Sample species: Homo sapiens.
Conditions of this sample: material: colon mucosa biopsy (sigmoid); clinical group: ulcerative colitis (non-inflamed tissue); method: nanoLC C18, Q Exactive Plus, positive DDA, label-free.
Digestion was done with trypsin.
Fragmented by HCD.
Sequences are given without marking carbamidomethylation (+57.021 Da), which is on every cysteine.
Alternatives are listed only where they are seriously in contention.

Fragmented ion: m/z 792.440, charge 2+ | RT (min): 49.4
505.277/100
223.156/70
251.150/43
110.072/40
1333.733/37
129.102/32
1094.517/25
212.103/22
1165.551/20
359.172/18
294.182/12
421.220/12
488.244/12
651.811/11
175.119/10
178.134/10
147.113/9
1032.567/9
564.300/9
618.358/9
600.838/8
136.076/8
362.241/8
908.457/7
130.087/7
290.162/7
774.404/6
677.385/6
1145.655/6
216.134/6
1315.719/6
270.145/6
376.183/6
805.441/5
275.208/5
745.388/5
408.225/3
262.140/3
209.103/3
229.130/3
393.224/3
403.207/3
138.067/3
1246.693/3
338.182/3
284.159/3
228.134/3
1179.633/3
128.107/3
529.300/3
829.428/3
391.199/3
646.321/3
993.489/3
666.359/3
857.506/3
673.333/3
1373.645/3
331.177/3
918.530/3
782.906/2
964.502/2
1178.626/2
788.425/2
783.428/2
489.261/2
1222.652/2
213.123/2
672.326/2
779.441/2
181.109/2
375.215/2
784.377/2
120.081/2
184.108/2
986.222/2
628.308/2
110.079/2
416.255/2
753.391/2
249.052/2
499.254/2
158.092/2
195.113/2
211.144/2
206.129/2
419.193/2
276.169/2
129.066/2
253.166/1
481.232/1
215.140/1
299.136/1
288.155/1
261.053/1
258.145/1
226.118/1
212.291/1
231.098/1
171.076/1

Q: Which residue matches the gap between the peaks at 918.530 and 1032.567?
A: The two peaks differ by 114.037; this matches asparagine (N), residue mass 114.043.

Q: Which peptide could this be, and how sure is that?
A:
1) HISTLNIQLSDSKK [99%]

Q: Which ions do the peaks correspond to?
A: a2 (223.156), b2 (251.150), imm(H) (110.072), y12 (1333.733), y1-H2O (129.102), b4-H2O (421.220), y1 (147.113), y9 (1032.567), y5 (564.300), y3 (362.241), y1-NH3 (130.087), y6 (677.385), y10 (1145.655), y12-H2O (1315.719), y7 (805.441), y2 (275.208), y11 (1246.693), b3 (338.182), b6 (666.359), y8 (918.530), b11 (1222.652), b7 (779.441)

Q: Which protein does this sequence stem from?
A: Myosin-11 (MYH11, P35749), residues 1365 to 1378.

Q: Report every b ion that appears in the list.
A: b2, b3, b6, b7 and b11.

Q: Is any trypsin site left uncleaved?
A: Uncut after K13; total 1.